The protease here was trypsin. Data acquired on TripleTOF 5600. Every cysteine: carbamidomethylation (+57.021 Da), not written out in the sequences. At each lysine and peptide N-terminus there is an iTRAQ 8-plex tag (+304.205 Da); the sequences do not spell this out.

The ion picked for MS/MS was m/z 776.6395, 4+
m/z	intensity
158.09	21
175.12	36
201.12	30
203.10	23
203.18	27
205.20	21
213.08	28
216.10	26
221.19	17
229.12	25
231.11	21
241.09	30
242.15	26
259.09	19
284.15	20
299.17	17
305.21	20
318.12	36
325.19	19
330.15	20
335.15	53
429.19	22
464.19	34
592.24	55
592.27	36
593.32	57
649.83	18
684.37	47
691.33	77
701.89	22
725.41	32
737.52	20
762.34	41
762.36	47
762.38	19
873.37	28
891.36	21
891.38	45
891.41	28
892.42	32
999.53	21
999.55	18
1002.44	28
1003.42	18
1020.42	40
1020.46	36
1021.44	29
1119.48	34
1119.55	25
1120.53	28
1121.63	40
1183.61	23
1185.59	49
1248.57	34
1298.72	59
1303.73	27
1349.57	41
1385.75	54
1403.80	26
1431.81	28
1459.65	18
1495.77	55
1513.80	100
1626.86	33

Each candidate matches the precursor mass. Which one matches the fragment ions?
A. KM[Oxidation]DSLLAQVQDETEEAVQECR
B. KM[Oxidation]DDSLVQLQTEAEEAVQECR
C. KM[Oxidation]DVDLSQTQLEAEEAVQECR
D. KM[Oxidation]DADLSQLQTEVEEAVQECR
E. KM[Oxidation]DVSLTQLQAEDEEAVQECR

D (KM[Oxidation]DADLSQLQTEVEEAVQECR). Looking at matched b and y ions, we get 9 for A, 9 for B, 9 for C, 15 for D and 9 for E.

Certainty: 0.99
Matched peaks: y1 = 175.12, y2 = 335.15, y3 = 464.19, y4 = 592.24, y5 = 691.33, y6 = 762.36, y7 = 891.41, y8 = 1020.42, y10 = 1248.57, y11 = 1349.57, b1 = 737.52, b5++ = 593.32, b6 = 1298.72, b7 = 1385.75, b8 = 1513.80, y2-NH3 = 318.12, y8-H2O = 1002.44, y8-NH3 = 1003.42, y12-H2O = 1459.65, b5-CH4SO = 1121.63, b7-H2O++ = 684.37, b8-H2O = 1495.77, internal DL = 229.12, internal QL = 242.15, internal EE = 259.09